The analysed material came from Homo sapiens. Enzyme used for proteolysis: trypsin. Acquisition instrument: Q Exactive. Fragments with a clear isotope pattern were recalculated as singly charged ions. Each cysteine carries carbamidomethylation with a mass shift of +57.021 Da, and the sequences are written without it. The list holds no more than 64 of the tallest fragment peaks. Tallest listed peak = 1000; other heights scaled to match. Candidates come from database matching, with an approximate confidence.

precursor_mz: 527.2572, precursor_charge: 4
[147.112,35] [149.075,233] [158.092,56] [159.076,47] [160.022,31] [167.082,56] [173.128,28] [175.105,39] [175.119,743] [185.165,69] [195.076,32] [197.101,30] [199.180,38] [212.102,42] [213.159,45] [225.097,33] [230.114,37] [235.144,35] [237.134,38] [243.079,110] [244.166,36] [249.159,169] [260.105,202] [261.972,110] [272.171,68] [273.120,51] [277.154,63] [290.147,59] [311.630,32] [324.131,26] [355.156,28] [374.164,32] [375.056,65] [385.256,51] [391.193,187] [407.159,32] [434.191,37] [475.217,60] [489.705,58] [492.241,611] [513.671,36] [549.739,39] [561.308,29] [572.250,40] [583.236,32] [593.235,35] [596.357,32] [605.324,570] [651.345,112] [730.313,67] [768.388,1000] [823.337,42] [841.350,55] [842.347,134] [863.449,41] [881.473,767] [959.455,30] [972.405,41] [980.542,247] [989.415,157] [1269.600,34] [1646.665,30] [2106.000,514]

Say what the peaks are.
| m/z | ion |
|---|---|
| 175.119 | y1+ |
| 290.147 | y2+ |
| 391.193 | y3+ |
| 492.241 | y4+ |
| 605.324 | y5+ |
| 768.388 | y6+ |
| 881.473 | y7+ |
| 980.542 | y8+ |
| 260.105 | b2+ |
| 842.347 | b8+ |
| 989.415 | b9+ |
| 158.092 | y1-NH3+ |
| 273.120 | y2-NH3+ |
| 374.164 | y3-NH3+ |
| 475.217 | y4-NH3+ |
| 243.079 | b2-NH3+ |
| 2106.000 | precursor+ |
| 159.076 | int AS |
| 185.165 | int VL-CO |
| 197.101 | int SH-CO |
| 213.159 | int VL |
| 225.097 | int SH |
| 237.134 | int HV |
| 249.159 | int LY-CO |
| 277.154 | int LY |
| 324.131 | int HGE |

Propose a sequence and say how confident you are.
MQASHGETFHVLYLTTDR (0.99)

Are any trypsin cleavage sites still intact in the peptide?
The peptide contains none.